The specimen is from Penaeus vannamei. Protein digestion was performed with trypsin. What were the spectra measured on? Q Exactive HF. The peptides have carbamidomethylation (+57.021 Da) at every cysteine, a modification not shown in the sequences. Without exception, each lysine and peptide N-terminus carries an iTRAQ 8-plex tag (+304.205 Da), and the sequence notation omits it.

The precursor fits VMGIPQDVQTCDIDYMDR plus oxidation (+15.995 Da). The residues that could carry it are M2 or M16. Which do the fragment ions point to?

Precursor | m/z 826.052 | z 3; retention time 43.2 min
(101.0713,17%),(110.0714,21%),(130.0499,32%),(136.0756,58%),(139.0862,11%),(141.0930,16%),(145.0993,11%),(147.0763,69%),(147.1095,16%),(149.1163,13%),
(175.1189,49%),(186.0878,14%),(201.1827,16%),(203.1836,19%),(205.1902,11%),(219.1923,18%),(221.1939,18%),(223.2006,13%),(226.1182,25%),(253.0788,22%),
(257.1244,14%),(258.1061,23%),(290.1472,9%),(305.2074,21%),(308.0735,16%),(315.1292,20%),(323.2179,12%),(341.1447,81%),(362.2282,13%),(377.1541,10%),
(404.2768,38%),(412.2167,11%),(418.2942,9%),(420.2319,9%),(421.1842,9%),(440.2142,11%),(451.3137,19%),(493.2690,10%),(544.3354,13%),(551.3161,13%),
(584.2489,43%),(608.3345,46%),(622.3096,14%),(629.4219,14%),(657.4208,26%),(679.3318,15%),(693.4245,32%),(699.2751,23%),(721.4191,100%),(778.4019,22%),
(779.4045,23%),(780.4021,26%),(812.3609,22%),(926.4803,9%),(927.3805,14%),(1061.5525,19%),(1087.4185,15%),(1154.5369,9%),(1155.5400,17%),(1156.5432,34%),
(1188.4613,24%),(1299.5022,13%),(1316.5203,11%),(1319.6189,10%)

The ion evidence from y4 at 584.2489, b3 at 608.3345 and b4 at 721.4191 matches a modified M2 and not a modification on M16. The modification resides on M2; written in full, VM[+15.9949]GIPQDVQTCDIDYMDR.

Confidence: firm, 99%
Interpreted peaks: 175.1189 -> y1, 290.1472 -> y2, 421.1842 -> y3, 584.2489 -> y4, 699.2751 -> y5, 812.3609 -> y6, 927.3805 -> y7, 1087.4185 -> y8, 1188.4613 -> y9, 1316.5203 -> y10, 404.2768 -> b1, 551.3161 -> b2, 608.3345 -> b3, 721.4191 -> b4, 1061.5525 -> b7, 1299.5022 -> y10-NH3, 544.3354 -> b3-CH4SO, 657.4208 -> b4-CH4SO, 693.4245 -> a4, 341.1447 -> int PQD, 440.2142 -> int PQDV, 101.0713 -> imm(Q), 136.0756 -> imm(Y)